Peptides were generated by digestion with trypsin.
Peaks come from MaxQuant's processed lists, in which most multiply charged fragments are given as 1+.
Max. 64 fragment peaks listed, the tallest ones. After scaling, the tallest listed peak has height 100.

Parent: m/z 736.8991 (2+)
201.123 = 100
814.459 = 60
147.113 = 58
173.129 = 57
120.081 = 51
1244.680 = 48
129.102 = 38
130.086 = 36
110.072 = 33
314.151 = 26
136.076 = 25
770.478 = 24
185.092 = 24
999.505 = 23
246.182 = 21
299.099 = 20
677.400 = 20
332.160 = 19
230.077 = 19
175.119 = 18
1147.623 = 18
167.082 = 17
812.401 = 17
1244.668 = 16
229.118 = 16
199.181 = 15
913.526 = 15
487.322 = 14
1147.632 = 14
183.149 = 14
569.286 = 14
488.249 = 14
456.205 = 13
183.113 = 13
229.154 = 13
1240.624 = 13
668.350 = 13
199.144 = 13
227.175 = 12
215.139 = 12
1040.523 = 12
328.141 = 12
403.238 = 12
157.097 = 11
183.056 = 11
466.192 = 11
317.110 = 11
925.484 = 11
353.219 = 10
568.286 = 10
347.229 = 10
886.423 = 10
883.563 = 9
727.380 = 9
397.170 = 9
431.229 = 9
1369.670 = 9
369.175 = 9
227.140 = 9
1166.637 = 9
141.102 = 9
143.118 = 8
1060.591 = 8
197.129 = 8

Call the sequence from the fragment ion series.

A precursor at m/z 736.8991 with charge 2+ means a neutral mass of 1471.784 Da.

Here is the y series, read from the C-terminus and starting from water plus a proton (19.018):
y1 147.113: +128.095 = K
y2 246.182: +99.069 = V
y? 487.322: +241.140 = a gap that may be L/I + Q (this step gives no order)
y? 677.400: +190.078 = W(+3.99)
y? 814.459: +137.059 = H
y? 913.526: +99.067 = V
y? 1060.591: +147.065 = F
y? 1147.623: +87.032 = S
y? 1244.680: +97.057 = P
Mass difference, last y ion to MH+: 228.11 = a gap that may be D + L/I, or E + V, or M + P (this step gives no order)

Partial sequence: [gap 228.11]PSFVHW[Trp->Kynurenin][gap 241.140]VK.

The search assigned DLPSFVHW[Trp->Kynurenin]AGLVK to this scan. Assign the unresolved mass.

The gap of 228.11 is DL, calculated 228.111.
The gap of 241.140 is AGL, calculated 241.143.
Its calculated mass is 1471.782 Da, and the precursor gives 1471.784.

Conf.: 90%
Assigned peaks:
147.113,y1
246.182,y2
487.322,y5
677.400,y6
814.459,y7
913.526,y8
1060.591,y9
1147.623,y10
1244.680,y11
229.118,b2
129.102,y1-H2O
130.086,y1-NH3
229.154,y2-NH3
201.123,a2
157.097,int PS-CO
167.082,int PS-H2O
185.092,int PS
314.151,int PSF-H2O
328.141,int HW[Trp->Kynurenin]
332.160,int PSF
431.229,int PSFV
568.286,int PSFVH
110.072,imm H
120.081,imm F